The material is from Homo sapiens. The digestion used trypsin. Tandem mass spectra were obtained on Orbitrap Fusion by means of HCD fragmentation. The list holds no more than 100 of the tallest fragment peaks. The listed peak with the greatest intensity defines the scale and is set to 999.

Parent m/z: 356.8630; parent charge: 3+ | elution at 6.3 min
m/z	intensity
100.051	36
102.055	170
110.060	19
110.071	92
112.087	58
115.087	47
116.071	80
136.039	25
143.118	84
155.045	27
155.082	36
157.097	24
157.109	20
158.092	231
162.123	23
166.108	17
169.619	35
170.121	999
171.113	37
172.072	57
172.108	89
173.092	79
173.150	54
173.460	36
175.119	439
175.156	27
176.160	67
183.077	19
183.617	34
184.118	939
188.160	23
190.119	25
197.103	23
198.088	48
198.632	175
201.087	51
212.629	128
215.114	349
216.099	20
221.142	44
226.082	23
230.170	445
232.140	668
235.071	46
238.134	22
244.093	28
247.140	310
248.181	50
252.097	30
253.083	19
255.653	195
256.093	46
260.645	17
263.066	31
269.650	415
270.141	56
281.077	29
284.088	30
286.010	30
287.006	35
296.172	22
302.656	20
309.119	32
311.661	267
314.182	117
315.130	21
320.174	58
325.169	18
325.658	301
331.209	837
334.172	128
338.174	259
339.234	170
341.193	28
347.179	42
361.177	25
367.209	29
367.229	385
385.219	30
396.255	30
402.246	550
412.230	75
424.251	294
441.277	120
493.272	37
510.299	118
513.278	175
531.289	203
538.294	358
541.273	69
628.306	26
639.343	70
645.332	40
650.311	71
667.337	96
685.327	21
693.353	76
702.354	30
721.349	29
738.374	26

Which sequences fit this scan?
[TMT6plex]-HGNEAVGR
Match probability: 0.99
Runners-up: none

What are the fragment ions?
immonium E = 102.06 | immonium H = 110.07 | immonium R-NH3 = 112.09 | internal AV-CO = 143.12 | internal VG = 157.10 | y1-H2O = 157.11 | y1-NH3 = 158.09 | y3²⁺ = 166.11 | internal AV = 171.11 | internal GN = 172.07 | internal EA-CO = 173.09 | y1 = 175.12 | internal EA-H2O = 183.08 | b1²⁺ = 184.12 | internal EA = 201.09 | b2²⁺ = 212.63 | y2-NH3 = 215.11 | internal NE-CO = 216.10 | internal NE-H2O = 226.08 | cleaved tag = 230.17 | y2 = 232.14 | internal NE = 244.09 | b3-H2O²⁺ = 260.65 | b3²⁺ = 269.65 | y3-NH3 = 314.18 | internal NEA = 315.13 | b4-H2O²⁺ = 325.17 | b4-NH3²⁺ = 325.66 | y3 = 331.21 | b4²⁺ = 334.17 | a1 = 339.23 | b5-NH3²⁺ = 361.18 | b1 = 367.23 | y4-NH3 = 385.22 | a2 = 396.26 | y4 = 402.25 | b2 = 424.25 | a3 = 510.30 | y5-H2O = 513.28 | y5 = 531.29 | b3 = 538.29 | y6-NH3 = 628.31 | a4 = 639.34 | y6 = 645.33 | b4-NH3 = 650.31 | b4 = 667.34 | y7-NH3 = 685.33 | y7 = 702.35 | b5-NH3 = 721.35 | b5 = 738.37

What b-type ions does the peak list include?
b1, b2, b3, b4 and b5.

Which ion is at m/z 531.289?
The signal at m/z 531.289 is annotated y5: the last 5 residues (EAVGR), charge 1+.